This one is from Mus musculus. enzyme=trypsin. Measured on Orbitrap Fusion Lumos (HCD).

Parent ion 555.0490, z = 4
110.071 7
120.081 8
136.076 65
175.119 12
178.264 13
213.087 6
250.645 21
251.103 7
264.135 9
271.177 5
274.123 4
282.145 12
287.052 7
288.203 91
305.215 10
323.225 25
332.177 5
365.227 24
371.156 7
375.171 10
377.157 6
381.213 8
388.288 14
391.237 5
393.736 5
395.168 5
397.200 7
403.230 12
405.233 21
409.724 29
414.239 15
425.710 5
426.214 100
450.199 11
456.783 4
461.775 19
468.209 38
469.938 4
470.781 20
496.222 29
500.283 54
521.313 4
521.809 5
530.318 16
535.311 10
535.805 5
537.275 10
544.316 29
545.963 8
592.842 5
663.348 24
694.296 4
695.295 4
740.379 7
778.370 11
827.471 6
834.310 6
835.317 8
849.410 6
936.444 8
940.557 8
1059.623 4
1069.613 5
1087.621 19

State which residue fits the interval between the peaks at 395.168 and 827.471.
Observed difference: 432.303. Matching residue: lysine (K) with a TMTpro tag. Residue mass: 432.302.

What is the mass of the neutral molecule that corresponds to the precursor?
Taking the proton mass 1.00728 off the m/z and then multiplying by 4 gives 2216.167 Da.

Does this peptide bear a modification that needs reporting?
Yes, as follows: a TMTpro tag on K4.

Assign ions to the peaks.
imm. H = 110.071; imm. F = 120.081; imm. Y = 136.076; y1+ = 175.119; int. PD = 213.087; y4++ = 250.645; int. PPS-H2O = 264.135; y2-NH3+ = 271.177; int. PPS = 282.145; y2+ = 288.203; whole tag = 305.215; y5++ = 332.177; int. PSAD = 371.156; b3-H2O+ = 377.157; b3+ = 395.168; y3+ = 403.230; b4-H2O++ = 405.233; b4++ = 414.239; b5-H2O++ = 461.775; int. PPSAD = 468.209; b5++ = 470.781; y4+ = 500.283; b6-H2O++ = 535.311; b6-NH3++ = 535.805; b6++ = 544.316; b7++ = 592.842; y5+ = 663.348; y6+ = 778.370; b4+ = 827.471; y7+ = 849.410; y8+ = 936.444; b5+ = 940.557; a6+ = 1059.623; b6-H2O+ = 1069.613; b6+ = 1087.621

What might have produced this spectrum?
1. EQHK[TMTpro]LFPPSADYPDLR - almost certain

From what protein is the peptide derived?
Creatine kinase S-type, mitochondrial (Ckmt2, Q6P8J7), residues 43 to 58.